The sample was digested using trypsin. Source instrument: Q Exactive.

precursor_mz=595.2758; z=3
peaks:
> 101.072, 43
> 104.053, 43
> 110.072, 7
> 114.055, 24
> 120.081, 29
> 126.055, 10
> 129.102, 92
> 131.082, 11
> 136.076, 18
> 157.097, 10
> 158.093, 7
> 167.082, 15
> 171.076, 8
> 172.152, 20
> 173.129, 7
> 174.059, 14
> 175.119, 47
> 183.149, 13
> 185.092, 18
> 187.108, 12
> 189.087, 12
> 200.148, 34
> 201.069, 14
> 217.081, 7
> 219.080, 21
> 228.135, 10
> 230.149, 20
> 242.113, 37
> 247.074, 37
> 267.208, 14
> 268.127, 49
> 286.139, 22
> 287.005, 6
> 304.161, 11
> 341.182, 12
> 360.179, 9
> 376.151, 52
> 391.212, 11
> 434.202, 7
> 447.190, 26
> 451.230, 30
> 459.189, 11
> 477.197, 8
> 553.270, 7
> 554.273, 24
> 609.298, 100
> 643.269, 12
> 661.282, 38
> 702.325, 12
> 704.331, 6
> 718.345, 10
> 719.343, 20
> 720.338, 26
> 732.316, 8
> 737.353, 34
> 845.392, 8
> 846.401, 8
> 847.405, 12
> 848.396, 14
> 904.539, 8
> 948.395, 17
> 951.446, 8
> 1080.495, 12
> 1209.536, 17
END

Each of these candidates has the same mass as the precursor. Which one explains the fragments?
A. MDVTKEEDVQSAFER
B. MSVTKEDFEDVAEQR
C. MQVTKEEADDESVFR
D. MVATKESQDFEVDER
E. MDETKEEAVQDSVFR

A. How many b and y ions does each candidate match? 12 for A, 3 for B, 3 for C, 2 for D and 2 for E.

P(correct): 99%
Labelled peaks: {"101.072": "immonium Q", "104.053": "immonium M", "120.081": "immonium F", "158.093": "y1-NH3", "175.119": "y1", "219.080": "a2", "247.074": "b2", "304.161": "y2", "360.179": "y6-H2O++", "434.202": "y3-NH3", "447.190": "b4", "451.230": "y3", "609.298": "y5", "704.331": "b6", "719.343": "y6-H2O", "732.316": "b13-NH3++", "737.353": "y6", "948.395": "b8", "951.446": "y8", "1080.495": "y9", "1209.536": "y10"}